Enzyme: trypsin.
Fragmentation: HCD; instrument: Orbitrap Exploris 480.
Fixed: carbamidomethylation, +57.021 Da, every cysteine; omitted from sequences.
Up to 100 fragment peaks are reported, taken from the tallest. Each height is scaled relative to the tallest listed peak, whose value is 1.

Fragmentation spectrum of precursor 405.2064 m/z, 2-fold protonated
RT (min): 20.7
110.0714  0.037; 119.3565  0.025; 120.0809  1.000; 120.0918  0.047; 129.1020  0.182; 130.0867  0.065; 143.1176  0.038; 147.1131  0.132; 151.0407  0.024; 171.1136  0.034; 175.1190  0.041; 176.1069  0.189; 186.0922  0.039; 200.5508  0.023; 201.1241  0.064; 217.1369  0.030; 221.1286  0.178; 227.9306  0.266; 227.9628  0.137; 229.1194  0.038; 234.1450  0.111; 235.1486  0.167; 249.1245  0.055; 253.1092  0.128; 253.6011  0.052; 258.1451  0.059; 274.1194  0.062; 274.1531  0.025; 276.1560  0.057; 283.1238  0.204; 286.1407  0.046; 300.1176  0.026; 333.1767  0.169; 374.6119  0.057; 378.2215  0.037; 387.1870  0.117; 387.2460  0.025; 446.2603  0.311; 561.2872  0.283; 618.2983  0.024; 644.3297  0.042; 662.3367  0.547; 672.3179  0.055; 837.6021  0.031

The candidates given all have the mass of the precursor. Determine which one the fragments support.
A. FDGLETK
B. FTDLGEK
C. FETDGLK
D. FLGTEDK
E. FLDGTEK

B
Per candidate, the matched b and y ions number 3 for A, 7 for B, 2 for C, 2 for D and 3 for E.

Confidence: 0.99
Fragment annotation: 120.0809 [Imm-F]; 129.1020 [y1-H2O]; 130.0867 [y1-NH3]; 143.1176 [internal-LG-CO]; 147.1131 [y1]; 171.1136 [internal-LG]; 201.1241 [internal-DL-CO]; 221.1286 [a2]; 229.1194 [internal-DL]; 249.1245 [b2]; 258.1451 [y2-H2O]; 276.1560 [y2]; 286.1407 [internal-DLG]; 333.1767 [y3]; 387.1870 [internal-TDLG]; 446.2603 [y4]; 561.2872 [y5]; 644.3297 [y6-H2O]; 662.3367 [y6]